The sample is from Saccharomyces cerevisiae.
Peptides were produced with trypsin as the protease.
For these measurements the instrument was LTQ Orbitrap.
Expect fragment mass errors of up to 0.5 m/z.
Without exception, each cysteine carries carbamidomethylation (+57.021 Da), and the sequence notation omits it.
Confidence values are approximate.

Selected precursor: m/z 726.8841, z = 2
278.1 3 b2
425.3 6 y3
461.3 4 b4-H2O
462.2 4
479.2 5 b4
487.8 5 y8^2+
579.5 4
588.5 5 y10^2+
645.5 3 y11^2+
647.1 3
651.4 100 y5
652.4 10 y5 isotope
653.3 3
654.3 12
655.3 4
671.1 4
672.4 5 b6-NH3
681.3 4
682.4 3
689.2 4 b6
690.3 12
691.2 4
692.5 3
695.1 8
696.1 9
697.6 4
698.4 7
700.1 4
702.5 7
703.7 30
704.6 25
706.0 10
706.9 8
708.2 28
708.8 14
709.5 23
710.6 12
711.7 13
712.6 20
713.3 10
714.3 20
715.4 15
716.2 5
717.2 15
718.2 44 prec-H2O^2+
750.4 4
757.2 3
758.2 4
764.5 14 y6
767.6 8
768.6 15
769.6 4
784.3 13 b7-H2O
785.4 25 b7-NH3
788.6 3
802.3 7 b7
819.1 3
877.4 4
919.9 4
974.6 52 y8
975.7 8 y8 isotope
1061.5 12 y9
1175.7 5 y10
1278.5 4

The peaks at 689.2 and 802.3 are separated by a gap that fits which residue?
Spacing 113.1 -> leucine or isoleucine (L/I), residue mass 113.1.

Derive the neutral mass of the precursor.
Neutral mass = 2 × (m/z − 1.00728) = 1451.754 Da.

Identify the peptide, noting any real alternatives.
YNNSPLLPEHIR (high)

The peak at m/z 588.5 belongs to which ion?
Peak m/z 588.5 -> y10^2+: the last 10 residues (NSPLLPEHIR), charge 2+.

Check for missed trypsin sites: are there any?
Zero.

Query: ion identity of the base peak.
The peak at m/z 651.4 is y5: the last 5 residues (PEHIR), charge 1+.

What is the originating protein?
Transcription initiation factor TFIID subunit 11 (TAF11, Q04226), residues 305 to 316.